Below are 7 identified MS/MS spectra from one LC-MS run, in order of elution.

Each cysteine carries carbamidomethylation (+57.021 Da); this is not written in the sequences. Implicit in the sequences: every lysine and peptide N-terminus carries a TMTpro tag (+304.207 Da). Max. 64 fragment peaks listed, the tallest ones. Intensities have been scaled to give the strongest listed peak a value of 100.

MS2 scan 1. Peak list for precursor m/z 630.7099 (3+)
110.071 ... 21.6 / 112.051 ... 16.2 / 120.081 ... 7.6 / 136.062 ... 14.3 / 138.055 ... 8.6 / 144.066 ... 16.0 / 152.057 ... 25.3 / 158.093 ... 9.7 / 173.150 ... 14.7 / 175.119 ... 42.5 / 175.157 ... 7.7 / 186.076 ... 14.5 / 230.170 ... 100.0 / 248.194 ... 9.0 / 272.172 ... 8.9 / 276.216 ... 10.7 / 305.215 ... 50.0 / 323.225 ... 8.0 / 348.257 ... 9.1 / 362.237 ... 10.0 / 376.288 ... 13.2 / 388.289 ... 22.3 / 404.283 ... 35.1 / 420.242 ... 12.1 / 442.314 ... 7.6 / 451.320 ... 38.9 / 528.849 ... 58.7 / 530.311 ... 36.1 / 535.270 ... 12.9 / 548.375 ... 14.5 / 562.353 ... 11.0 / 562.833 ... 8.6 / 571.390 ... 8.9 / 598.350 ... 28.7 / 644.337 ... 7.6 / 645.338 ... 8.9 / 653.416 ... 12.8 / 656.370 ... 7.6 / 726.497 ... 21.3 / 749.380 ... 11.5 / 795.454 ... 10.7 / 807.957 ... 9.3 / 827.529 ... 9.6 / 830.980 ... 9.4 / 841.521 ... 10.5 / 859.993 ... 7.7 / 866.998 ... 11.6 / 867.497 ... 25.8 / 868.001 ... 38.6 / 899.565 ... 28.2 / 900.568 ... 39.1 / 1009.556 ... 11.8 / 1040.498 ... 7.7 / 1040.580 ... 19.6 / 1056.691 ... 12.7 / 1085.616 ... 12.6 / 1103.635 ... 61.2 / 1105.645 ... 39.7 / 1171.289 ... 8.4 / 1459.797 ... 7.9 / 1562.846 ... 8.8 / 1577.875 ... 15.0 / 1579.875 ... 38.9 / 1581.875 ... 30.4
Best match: KQTESEQK
Estimated confidence: 90%
Fragment matches:
110.071 ... 21.6 <none> / 112.051 ... 16.2 <none> / 120.081 ... 7.6 <none> / 136.062 ... 14.3 <none> / 138.055 ... 8.6 <none> / 144.066 ... 16.0 <none> / 152.057 ... 25.3 <none> / 158.093 ... 9.7 <none> / 173.150 ... 14.7 <none> / 175.119 ... 42.5 <none> / 175.157 ... 7.7 <none> / 186.076 ... 14.5 <none> / 230.170 ... 100.0 <none> / 248.194 ... 9.0 <none> / 272.172 ... 8.9 <none> / 276.216 ... 10.7 <none> / 305.215 ... 50.0 <intact tag> / 323.225 ... 8.0 <none> / 348.257 ... 9.1 <none> / 362.237 ... 10.0 <none> / 376.288 ... 13.2 <none> / 388.289 ... 22.3 <none> / 404.283 ... 35.1 <none> / 420.242 ... 12.1 <none> / 442.314 ... 7.6 <none> / 451.320 ... 38.9 <y1> / 528.849 ... 58.7 <none> / 530.311 ... 36.1 <none> / 535.270 ... 12.9 <none> / 548.375 ... 14.5 <none> / 562.353 ... 11.0 <y2-NH3> / 562.833 ... 8.6 <none> / 571.390 ... 8.9 <none> / 598.350 ... 28.7 <none> / 644.337 ... 7.6 <none> / 645.338 ... 8.9 <none> / 653.416 ... 12.8 <none> / 656.370 ... 7.6 <b6(2+)> / 726.497 ... 21.3 <none> / 749.380 ... 11.5 <none> / 795.454 ... 10.7 <y4> / 807.957 ... 9.3 <none> / 827.529 ... 9.6 <none> / 830.980 ... 9.4 <none> / 841.521 ... 10.5 <none> / 859.993 ... 7.7 <none> / 866.998 ... 11.6 <none> / 867.497 ... 25.8 <none> / 868.001 ... 38.6 <none> / 899.565 ... 28.2 <none> / 900.568 ... 39.1 <none> / 1009.556 ... 11.8 <none> / 1040.498 ... 7.7 <none> / 1040.580 ... 19.6 <none> / 1056.691 ... 12.7 <none> / 1085.616 ... 12.6 <none> / 1103.635 ... 61.2 <none> / 1105.645 ... 39.7 <none> / 1171.289 ... 8.4 <none> / 1459.797 ... 7.9 <none> / 1562.846 ... 8.8 <none> / 1577.875 ... 15.0 <none> / 1579.875 ... 38.9 <none> / 1581.875 ... 30.4 <none>

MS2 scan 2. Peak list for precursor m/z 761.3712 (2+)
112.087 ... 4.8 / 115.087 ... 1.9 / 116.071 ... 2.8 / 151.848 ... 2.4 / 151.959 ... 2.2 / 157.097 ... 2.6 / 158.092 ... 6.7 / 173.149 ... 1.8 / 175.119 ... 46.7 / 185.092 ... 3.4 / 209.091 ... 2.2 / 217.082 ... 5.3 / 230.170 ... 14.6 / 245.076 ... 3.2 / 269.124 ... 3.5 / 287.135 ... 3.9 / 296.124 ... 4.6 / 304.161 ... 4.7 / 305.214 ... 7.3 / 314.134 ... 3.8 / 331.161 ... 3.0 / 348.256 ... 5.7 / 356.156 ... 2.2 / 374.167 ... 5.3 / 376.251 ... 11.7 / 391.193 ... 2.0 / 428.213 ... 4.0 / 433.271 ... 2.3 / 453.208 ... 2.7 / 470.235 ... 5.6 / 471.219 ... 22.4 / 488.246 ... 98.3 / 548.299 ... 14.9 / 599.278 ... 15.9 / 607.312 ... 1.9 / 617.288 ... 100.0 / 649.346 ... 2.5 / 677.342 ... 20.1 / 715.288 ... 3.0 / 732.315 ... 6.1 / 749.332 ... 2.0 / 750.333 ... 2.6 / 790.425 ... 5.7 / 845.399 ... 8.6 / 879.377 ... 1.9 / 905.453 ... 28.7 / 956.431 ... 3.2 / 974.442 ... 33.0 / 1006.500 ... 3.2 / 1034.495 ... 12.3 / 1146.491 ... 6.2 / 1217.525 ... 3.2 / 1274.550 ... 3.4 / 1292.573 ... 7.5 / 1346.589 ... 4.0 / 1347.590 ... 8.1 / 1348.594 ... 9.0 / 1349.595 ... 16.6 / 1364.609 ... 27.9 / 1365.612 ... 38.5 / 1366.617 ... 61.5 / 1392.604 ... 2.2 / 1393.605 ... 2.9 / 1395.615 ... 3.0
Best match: AGDEIDEPSER
Estimated confidence: 99%
Fragment matches:
112.087 ... 4.8 <immonium R-NH3> / 115.087 ... 1.9 <none> / 116.071 ... 2.8 <none> / 151.848 ... 2.4 <none> / 151.959 ... 2.2 <none> / 157.097 ... 2.6 <internal PS-CO> / 158.092 ... 6.7 <y1-NH3> / 173.149 ... 1.8 <none> / 175.119 ... 46.7 <y1> / 185.092 ... 3.4 <internal PS> / 209.091 ... 2.2 <none> / 217.082 ... 5.3 <internal SE> / 230.170 ... 14.6 <none> / 245.076 ... 3.2 <internal DE> / 269.124 ... 3.5 <none> / 287.135 ... 3.9 <y2-NH3> / 296.124 ... 4.6 <internal EPS-H2O> / 304.161 ... 4.7 <y2> / 305.214 ... 7.3 <intact tag> / 314.134 ... 3.8 <internal EPS> / 331.161 ... 3.0 <none> / 348.256 ... 5.7 <a1> / 356.156 ... 2.2 <none> / 374.167 ... 5.3 <y3-NH3> / 376.251 ... 11.7 <b1> / 391.193 ... 2.0 <y3> / 428.213 ... 4.0 <none> / 433.271 ... 2.3 <b2> / 453.208 ... 2.7 <none> / 470.235 ... 5.6 <y4-H2O> / 471.219 ... 22.4 <y4-NH3> / 488.246 ... 98.3 <y4> / 548.299 ... 14.9 <b3> / 599.278 ... 15.9 <y5-H2O> / 607.312 ... 1.9 <none> / 617.288 ... 100.0 <y5> / 649.346 ... 2.5 <a4> / 677.342 ... 20.1 <b4> / 715.288 ... 3.0 <y6-NH3> / 732.315 ... 6.1 <y6> / 749.332 ... 2.0 <none> / 750.333 ... 2.6 <none> / 790.425 ... 5.7 <b5> / 845.399 ... 8.6 <y7> / 879.377 ... 1.9 <none> / 905.453 ... 28.7 <b6> / 956.431 ... 3.2 <y8-H2O> / 974.442 ... 33.0 <y8> / 1006.500 ... 3.2 <a7> / 1034.495 ... 12.3 <b7> / 1146.491 ... 6.2 <y10> / 1217.525 ... 3.2 <none> / 1274.550 ... 3.4 <none> / 1292.573 ... 7.5 <none> / 1346.589 ... 4.0 <none> / 1347.590 ... 8.1 <none> / 1348.594 ... 9.0 <none> / 1349.595 ... 16.6 <none> / 1364.609 ... 27.9 <none> / 1365.612 ... 38.5 <none> / 1366.617 ... 61.5 <none> / 1392.604 ... 2.2 <none> / 1393.605 ... 2.9 <none> / 1395.615 ... 3.0 <none>

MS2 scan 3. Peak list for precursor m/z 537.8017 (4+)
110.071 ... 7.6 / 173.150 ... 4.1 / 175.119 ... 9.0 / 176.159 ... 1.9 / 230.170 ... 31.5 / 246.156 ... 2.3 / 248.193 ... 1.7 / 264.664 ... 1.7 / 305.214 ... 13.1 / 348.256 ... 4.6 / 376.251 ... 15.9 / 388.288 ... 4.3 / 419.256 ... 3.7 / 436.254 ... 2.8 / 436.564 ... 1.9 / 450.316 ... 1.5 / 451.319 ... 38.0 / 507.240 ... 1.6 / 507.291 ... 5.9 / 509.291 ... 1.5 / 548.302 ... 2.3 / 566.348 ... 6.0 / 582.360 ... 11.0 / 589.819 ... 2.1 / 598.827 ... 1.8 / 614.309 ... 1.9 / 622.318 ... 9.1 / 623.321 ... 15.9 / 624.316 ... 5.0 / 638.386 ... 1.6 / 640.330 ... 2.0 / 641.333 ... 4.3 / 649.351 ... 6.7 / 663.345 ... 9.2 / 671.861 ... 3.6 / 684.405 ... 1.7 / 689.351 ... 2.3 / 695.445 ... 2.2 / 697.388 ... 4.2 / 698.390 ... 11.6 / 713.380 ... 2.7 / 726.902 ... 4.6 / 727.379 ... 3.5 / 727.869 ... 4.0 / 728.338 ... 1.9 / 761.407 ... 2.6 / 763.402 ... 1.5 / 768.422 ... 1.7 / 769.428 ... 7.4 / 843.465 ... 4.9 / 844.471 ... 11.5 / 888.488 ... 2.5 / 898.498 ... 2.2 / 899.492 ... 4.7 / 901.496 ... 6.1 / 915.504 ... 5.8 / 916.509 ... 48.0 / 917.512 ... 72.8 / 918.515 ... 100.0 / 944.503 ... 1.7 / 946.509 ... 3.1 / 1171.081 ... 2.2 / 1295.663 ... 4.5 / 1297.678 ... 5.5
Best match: NHSQRPATEQLMK
Estimated confidence: 90%
Fragment matches:
110.071 ... 7.6 <immonium H> / 173.150 ... 4.1 <none> / 175.119 ... 9.0 <none> / 176.159 ... 1.9 <none> / 230.170 ... 31.5 <none> / 246.156 ... 2.3 <none> / 248.193 ... 1.7 <none> / 264.664 ... 1.7 <none> / 305.214 ... 13.1 <intact tag> / 348.256 ... 4.6 <none> / 376.251 ... 15.9 <none> / 388.288 ... 4.3 <none> / 419.256 ... 3.7 <b1> / 436.254 ... 2.8 <none> / 436.564 ... 1.9 <none> / 450.316 ... 1.5 <none> / 451.319 ... 38.0 <y1> / 507.240 ... 1.6 <none> / 507.291 ... 5.9 <none> / 509.291 ... 1.5 <none> / 548.302 ... 2.3 <b7(2+)> / 566.348 ... 6.0 <none> / 582.360 ... 11.0 <y2> / 589.819 ... 2.1 <b8-H2O(2+)> / 598.827 ... 1.8 <b8(2+)> / 614.309 ... 1.9 <none> / 622.318 ... 9.1 <none> / 623.321 ... 15.9 <none> / 624.316 ... 5.0 <none> / 638.386 ... 1.6 <none> / 640.330 ... 2.0 <none> / 641.333 ... 4.3 <none> / 649.351 ... 6.7 <none> / 663.345 ... 9.2 <b9(2+)> / 671.861 ... 3.6 <none> / 684.405 ... 1.7 <none> / 689.351 ... 2.3 <none> / 695.445 ... 2.2 <y3> / 697.388 ... 4.2 <none> / 698.390 ... 11.6 <none> / 713.380 ... 2.7 <none> / 726.902 ... 4.6 <none> / 727.379 ... 3.5 <b10(2+)> / 727.869 ... 4.0 <none> / 728.338 ... 1.9 <none> / 761.407 ... 2.6 <none> / 763.402 ... 1.5 <none> / 768.422 ... 1.7 <none> / 769.428 ... 7.4 <none> / 843.465 ... 4.9 <none> / 844.471 ... 11.5 <none> / 888.488 ... 2.5 <none> / 898.498 ... 2.2 <none> / 899.492 ... 4.7 <none> / 901.496 ... 6.1 <none> / 915.504 ... 5.8 <none> / 916.509 ... 48.0 <none> / 917.512 ... 72.8 <none> / 918.515 ... 100.0 <none> / 944.503 ... 1.7 <none> / 946.509 ... 3.1 <none> / 1171.081 ... 2.2 <none> / 1295.663 ... 4.5 <none> / 1297.678 ... 5.5 <none>

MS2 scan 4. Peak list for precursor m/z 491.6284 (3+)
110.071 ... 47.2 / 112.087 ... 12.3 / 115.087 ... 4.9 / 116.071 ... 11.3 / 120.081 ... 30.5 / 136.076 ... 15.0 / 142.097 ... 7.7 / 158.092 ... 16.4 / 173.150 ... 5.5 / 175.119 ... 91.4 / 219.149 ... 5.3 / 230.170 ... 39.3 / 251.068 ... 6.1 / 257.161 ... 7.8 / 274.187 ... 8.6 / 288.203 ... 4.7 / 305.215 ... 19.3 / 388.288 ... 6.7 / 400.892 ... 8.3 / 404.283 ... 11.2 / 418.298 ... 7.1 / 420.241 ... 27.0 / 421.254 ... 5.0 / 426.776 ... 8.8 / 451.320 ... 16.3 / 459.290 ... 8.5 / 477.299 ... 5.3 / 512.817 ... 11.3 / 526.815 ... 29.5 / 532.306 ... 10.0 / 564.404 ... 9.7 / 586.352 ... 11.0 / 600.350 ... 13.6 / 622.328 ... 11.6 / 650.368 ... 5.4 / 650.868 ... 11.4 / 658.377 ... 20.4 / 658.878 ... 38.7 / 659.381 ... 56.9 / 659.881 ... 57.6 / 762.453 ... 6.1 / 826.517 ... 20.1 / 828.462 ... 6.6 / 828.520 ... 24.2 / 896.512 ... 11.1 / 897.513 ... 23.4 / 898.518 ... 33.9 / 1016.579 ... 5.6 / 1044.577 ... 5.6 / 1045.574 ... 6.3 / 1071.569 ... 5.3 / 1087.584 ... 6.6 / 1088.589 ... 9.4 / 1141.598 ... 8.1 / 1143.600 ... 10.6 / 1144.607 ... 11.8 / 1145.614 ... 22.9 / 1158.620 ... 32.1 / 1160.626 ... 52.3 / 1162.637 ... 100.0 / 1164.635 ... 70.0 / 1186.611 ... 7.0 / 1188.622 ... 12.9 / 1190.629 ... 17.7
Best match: DKEAFVR
Estimated confidence: 95%
Fragment matches:
110.071 ... 47.2 <none> / 112.087 ... 12.3 <immonium R-NH3> / 115.087 ... 4.9 <none> / 116.071 ... 11.3 <none> / 120.081 ... 30.5 <immonium F> / 136.076 ... 15.0 <none> / 142.097 ... 7.7 <none> / 158.092 ... 16.4 <y1-NH3> / 173.150 ... 5.5 <none> / 175.119 ... 91.4 <y1> / 219.149 ... 5.3 <none> / 230.170 ... 39.3 <none> / 251.068 ... 6.1 <none> / 257.161 ... 7.8 <y2-NH3> / 274.187 ... 8.6 <y2> / 288.203 ... 4.7 <none> / 305.215 ... 19.3 <intact tag> / 388.288 ... 6.7 <none> / 400.892 ... 8.3 <none> / 404.283 ... 11.2 <none> / 418.298 ... 7.1 <none> / 420.241 ... 27.0 <b1> / 421.254 ... 5.0 <y3> / 426.776 ... 8.8 <b2(2+)> / 451.320 ... 16.3 <none> / 459.290 ... 8.5 <none> / 477.299 ... 5.3 <none> / 512.817 ... 11.3 <none> / 526.815 ... 29.5 <b4(2+)> / 532.306 ... 10.0 <none> / 564.404 ... 9.7 <none> / 586.352 ... 11.0 <none> / 600.350 ... 13.6 <b5(2+)> / 622.328 ... 11.6 <none> / 650.368 ... 5.4 <none> / 650.868 ... 11.4 <none> / 658.377 ... 20.4 <none> / 658.878 ... 38.7 <none> / 659.381 ... 56.9 <none> / 659.881 ... 57.6 <none> / 762.453 ... 6.1 <none> / 826.517 ... 20.1 <none> / 828.462 ... 6.6 <none> / 828.520 ... 24.2 <none> / 896.512 ... 11.1 <none> / 897.513 ... 23.4 <none> / 898.518 ... 33.9 <none> / 1016.579 ... 5.6 <none> / 1044.577 ... 5.6 <none> / 1045.574 ... 6.3 <none> / 1071.569 ... 5.3 <none> / 1087.584 ... 6.6 <none> / 1088.589 ... 9.4 <none> / 1141.598 ... 8.1 <none> / 1143.600 ... 10.6 <none> / 1144.607 ... 11.8 <none> / 1145.614 ... 22.9 <none> / 1158.620 ... 32.1 <none> / 1160.626 ... 52.3 <none> / 1162.637 ... 100.0 <none> / 1164.635 ... 70.0 <none> / 1186.611 ... 7.0 <none> / 1188.622 ... 12.9 <none> / 1190.629 ... 17.7 <none>

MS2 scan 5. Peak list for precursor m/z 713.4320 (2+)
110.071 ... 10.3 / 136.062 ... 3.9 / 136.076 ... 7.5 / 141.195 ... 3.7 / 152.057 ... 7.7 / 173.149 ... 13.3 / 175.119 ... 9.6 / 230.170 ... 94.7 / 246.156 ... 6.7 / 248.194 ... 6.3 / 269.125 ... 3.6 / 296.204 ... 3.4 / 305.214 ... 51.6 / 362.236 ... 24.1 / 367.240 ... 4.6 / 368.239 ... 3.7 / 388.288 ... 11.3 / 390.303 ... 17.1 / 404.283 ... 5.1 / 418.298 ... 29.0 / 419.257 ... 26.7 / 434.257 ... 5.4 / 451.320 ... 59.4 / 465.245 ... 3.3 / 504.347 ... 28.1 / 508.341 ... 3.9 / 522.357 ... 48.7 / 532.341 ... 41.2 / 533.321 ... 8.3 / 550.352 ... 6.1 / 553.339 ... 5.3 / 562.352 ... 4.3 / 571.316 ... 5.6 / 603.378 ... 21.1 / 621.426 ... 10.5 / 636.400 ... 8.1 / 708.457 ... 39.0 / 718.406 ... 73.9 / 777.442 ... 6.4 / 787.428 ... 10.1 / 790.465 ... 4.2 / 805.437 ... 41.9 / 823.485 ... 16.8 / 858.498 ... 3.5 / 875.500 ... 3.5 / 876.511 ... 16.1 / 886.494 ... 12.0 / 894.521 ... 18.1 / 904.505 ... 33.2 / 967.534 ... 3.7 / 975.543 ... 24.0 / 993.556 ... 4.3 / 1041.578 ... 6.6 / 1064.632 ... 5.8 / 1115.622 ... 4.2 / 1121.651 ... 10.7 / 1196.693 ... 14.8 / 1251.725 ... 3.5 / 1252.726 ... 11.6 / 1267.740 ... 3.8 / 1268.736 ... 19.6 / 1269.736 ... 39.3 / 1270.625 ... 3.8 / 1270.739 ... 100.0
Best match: GGIADSVAK
Estimated confidence: 99%
Fragment matches:
110.071 ... 10.3 <none> / 136.062 ... 3.9 <none> / 136.076 ... 7.5 <none> / 141.195 ... 3.7 <none> / 152.057 ... 7.7 <none> / 173.149 ... 13.3 <none> / 175.119 ... 9.6 <none> / 230.170 ... 94.7 <none> / 246.156 ... 6.7 <none> / 248.194 ... 6.3 <none> / 269.125 ... 3.6 <none> / 296.204 ... 3.4 <none> / 305.214 ... 51.6 <intact tag> / 362.236 ... 24.1 <b1> / 367.240 ... 4.6 <none> / 368.239 ... 3.7 <none> / 388.288 ... 11.3 <none> / 390.303 ... 17.1 <none> / 404.283 ... 5.1 <none> / 418.298 ... 29.0 <none> / 419.257 ... 26.7 <b2> / 434.257 ... 5.4 <none> / 451.320 ... 59.4 <y1> / 465.245 ... 3.3 <none> / 504.347 ... 28.1 <a3> / 508.341 ... 3.9 <none> / 522.357 ... 48.7 <y2> / 532.341 ... 41.2 <b3> / 533.321 ... 8.3 <none> / 550.352 ... 6.1 <none> / 553.339 ... 5.3 <none> / 562.352 ... 4.3 <none> / 571.316 ... 5.6 <none> / 603.378 ... 21.1 <b4> / 621.426 ... 10.5 <y3> / 636.400 ... 8.1 <none> / 708.457 ... 39.0 <y4> / 718.406 ... 73.9 <b5> / 777.442 ... 6.4 <a6> / 787.428 ... 10.1 <b6-H2O> / 790.465 ... 4.2 <none> / 805.437 ... 41.9 <b6> / 823.485 ... 16.8 <y5> / 858.498 ... 3.5 <none> / 875.500 ... 3.5 <none> / 876.511 ... 16.1 <y6-H2O> / 886.494 ... 12.0 <b7-H2O> / 894.521 ... 18.1 <y6> / 904.505 ... 33.2 <b7> / 967.534 ... 3.7 <none> / 975.543 ... 24.0 <b8> / 993.556 ... 4.3 <none> / 1041.578 ... 6.6 <none> / 1064.632 ... 5.8 <y8> / 1115.622 ... 4.2 <none> / 1121.651 ... 10.7 <none> / 1196.693 ... 14.8 <none> / 1251.725 ... 3.5 <none> / 1252.726 ... 11.6 <none> / 1267.740 ... 3.8 <none> / 1268.736 ... 19.6 <none> / 1269.736 ... 39.3 <none> / 1270.625 ... 3.8 <none> / 1270.739 ... 100.0 <none>

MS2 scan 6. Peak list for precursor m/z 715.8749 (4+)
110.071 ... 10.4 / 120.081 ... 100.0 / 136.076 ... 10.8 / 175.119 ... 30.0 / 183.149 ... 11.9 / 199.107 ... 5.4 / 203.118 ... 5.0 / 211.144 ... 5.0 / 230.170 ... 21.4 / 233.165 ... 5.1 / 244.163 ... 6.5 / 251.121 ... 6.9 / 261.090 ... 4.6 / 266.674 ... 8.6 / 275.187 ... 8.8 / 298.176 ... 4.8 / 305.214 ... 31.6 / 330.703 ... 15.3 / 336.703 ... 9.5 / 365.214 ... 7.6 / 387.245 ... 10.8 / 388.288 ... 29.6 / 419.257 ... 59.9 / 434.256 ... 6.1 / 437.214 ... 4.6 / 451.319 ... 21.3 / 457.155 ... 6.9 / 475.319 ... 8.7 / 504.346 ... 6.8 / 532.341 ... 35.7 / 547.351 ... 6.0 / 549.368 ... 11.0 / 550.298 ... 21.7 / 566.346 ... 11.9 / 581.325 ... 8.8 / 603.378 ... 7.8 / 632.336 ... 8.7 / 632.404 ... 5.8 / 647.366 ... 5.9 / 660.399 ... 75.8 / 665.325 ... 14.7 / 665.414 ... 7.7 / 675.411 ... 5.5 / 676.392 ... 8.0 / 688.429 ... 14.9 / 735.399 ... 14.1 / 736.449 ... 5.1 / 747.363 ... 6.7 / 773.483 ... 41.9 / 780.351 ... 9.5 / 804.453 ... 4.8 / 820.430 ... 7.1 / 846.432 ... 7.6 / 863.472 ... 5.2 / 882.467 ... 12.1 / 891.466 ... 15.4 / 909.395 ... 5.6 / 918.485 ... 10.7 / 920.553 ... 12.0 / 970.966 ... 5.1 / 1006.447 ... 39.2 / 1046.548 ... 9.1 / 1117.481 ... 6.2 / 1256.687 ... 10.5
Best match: NLQLFMENKQPEDDLFDR
Estimated confidence: 99%
Fragment matches:
110.071 ... 10.4 <none> / 120.081 ... 100.0 <immonium F> / 136.076 ... 10.8 <none> / 175.119 ... 30.0 <y1> / 183.149 ... 11.9 <none> / 199.107 ... 5.4 <none> / 203.118 ... 5.0 <none> / 211.144 ... 5.0 <none> / 230.170 ... 21.4 <none> / 233.165 ... 5.1 <none> / 244.163 ... 6.5 <none> / 251.121 ... 6.9 <none> / 261.090 ... 4.6 <internal ME> / 266.674 ... 8.6 <none> / 275.187 ... 8.8 <none> / 298.176 ... 4.8 <none> / 305.214 ... 31.6 <intact tag> / 330.703 ... 15.3 <none> / 336.703 ... 9.5 <none> / 365.214 ... 7.6 <none> / 387.245 ... 10.8 <none> / 388.288 ... 29.6 <none> / 419.257 ... 59.9 <b1> / 434.256 ... 6.1 <none> / 437.214 ... 4.6 <y3> / 451.319 ... 21.3 <none> / 457.155 ... 6.9 <internal PEDD> / 475.319 ... 8.7 <none> / 504.346 ... 6.8 <a2> / 532.341 ... 35.7 <b2> / 547.351 ... 6.0 <internal NK> / 549.368 ... 11.0 <none> / 550.298 ... 21.7 <y4> / 566.346 ... 11.9 <none> / 581.325 ... 8.8 <none> / 603.378 ... 7.8 <none> / 632.336 ... 8.7 <none> / 632.404 ... 5.8 <a3> / 647.366 ... 5.9 <none> / 660.399 ... 75.8 <b3> / 665.325 ... 14.7 <y5> / 665.414 ... 7.7 <none> / 675.411 ... 5.5 <internal NKQ> / 676.392 ... 8.0 <internal ENK> / 688.429 ... 14.9 <none> / 735.399 ... 14.1 <none> / 736.449 ... 5.1 <none> / 747.363 ... 6.7 <none> / 773.483 ... 41.9 <b4> / 780.351 ... 9.5 <y6> / 804.453 ... 4.8 <internal ENKQ> / 820.430 ... 7.1 <none> / 846.432 ... 7.6 <none> / 863.472 ... 5.2 <none> / 882.467 ... 12.1 <none> / 891.466 ... 15.4 <none> / 909.395 ... 5.6 <y7> / 918.485 ... 10.7 <none> / 920.553 ... 12.0 <b5> / 970.966 ... 5.1 <y13(2+)> / 1006.447 ... 39.2 <y8> / 1046.548 ... 9.1 <none> / 1117.481 ... 6.2 <y9-NH3> / 1256.687 ... 10.5 <none>
Looks chimeric with: EFPGFLENQKDPLAVDK/4 at m/z 715.66, with y1 451.319, y2 566.346, b2 581.325, y3 665.414, b4 735.399, y4 736.449, b5 882.467

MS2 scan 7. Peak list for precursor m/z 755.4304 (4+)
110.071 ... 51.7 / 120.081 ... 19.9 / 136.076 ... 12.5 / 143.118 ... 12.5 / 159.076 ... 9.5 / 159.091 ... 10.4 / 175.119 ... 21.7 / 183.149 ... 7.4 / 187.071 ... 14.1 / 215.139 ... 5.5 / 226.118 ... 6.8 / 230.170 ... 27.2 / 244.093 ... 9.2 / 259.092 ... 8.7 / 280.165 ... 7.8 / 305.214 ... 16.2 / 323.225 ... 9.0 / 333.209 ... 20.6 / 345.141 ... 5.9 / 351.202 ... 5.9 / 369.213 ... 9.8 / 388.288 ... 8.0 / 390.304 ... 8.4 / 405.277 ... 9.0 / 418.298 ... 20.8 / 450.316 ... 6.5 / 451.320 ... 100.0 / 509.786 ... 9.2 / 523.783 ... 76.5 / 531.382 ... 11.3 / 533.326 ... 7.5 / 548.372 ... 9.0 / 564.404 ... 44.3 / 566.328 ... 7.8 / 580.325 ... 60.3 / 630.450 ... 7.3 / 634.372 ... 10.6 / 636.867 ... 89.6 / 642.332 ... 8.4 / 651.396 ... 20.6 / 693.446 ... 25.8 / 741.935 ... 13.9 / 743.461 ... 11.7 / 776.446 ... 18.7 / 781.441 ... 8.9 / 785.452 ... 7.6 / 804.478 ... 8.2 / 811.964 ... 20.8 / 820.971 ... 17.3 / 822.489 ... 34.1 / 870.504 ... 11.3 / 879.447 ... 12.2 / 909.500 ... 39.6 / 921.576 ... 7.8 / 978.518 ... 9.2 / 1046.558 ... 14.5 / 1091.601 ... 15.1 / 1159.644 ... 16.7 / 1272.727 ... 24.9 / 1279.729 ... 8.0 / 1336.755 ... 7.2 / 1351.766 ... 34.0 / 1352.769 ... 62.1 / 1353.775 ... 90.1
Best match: TVEFQHIIPISAVTGEGIEELK
Estimated confidence: 99%
Fragment matches:
110.071 ... 51.7 <immonium H> / 120.081 ... 19.9 <immonium F> / 136.076 ... 12.5 <none> / 143.118 ... 12.5 <none> / 159.076 ... 9.5 <internal SA> / 159.091 ... 10.4 <none> / 175.119 ... 21.7 <none> / 183.149 ... 7.4 <none> / 187.071 ... 14.1 <internal GE> / 215.139 ... 5.5 <none> / 226.118 ... 6.8 <none> / 230.170 ... 27.2 <none> / 244.093 ... 9.2 <internal GEG> / 259.092 ... 8.7 <internal EE> / 280.165 ... 7.8 <none> / 305.214 ... 16.2 <intact tag> / 323.225 ... 9.0 <none> / 333.209 ... 20.6 <none> / 345.141 ... 5.9 <internal TGEG> / 351.202 ... 5.9 <none> / 369.213 ... 9.8 <internal PISA> / 388.288 ... 8.0 <none> / 390.304 ... 8.4 <none> / 405.277 ... 9.0 <none> / 418.298 ... 20.8 <none> / 450.316 ... 6.5 <none> / 451.320 ... 100.0 <y1> / 509.786 ... 9.2 <none> / 523.783 ... 76.5 <b6(2+)> / 531.382 ... 11.3 <none> / 533.326 ... 7.5 <none> / 548.372 ... 9.0 <none> / 564.404 ... 44.3 <y2> / 566.328 ... 7.8 <none> / 580.325 ... 60.3 <b7(2+)> / 630.450 ... 7.3 <none> / 634.372 ... 10.6 <b3> / 636.867 ... 89.6 <b8(2+)> / 642.332 ... 8.4 <none> / 651.396 ... 20.6 <none> / 693.446 ... 25.8 <y3> / 741.935 ... 13.9 <b10(2+)> / 743.461 ... 11.7 <none> / 776.446 ... 18.7 <b11-H2O(2+)> / 781.441 ... 8.9 <b4> / 785.452 ... 7.6 <b11(2+)> / 804.478 ... 8.2 <y4-H2O> / 811.964 ... 20.8 <b12-H2O(2+)> / 820.971 ... 17.3 <b12(2+)> / 822.489 ... 34.1 <y4> / 870.504 ... 11.3 <b13(2+)> / 879.447 ... 12.2 <none> / 909.500 ... 39.6 <b5> / 921.576 ... 7.8 <none> / 978.518 ... 9.2 <none> / 1046.558 ... 14.5 <b6> / 1091.601 ... 15.1 <none> / 1159.644 ... 16.7 <b7> / 1272.727 ... 24.9 <b8> / 1279.729 ... 8.0 <none> / 1336.755 ... 7.2 <none> / 1351.766 ... 34.0 <b9-H2O> / 1352.769 ... 62.1 <none> / 1353.775 ... 90.1 <none>
Looks chimeric with: LLVSGFWGVAR/2 at m/z 754.95, with y1 175.119, b2 531.382, b3 630.450, y8 879.447, b6 921.576, y9 978.518, y10 1091.601

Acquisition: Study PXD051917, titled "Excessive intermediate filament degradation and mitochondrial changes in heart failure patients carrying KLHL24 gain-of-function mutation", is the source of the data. The biological material was derived from Homo sapiens. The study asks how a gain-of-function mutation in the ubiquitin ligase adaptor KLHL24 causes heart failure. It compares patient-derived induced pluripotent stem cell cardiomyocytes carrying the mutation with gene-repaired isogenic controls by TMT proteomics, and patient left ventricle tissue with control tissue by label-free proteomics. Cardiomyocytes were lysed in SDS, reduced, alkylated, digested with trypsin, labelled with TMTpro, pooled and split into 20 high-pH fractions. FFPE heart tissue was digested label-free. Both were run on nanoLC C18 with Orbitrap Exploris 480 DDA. Protein digestion was performed with trypsin. How were the spectra acquired? On Orbitrap Exploris 480, using HCD.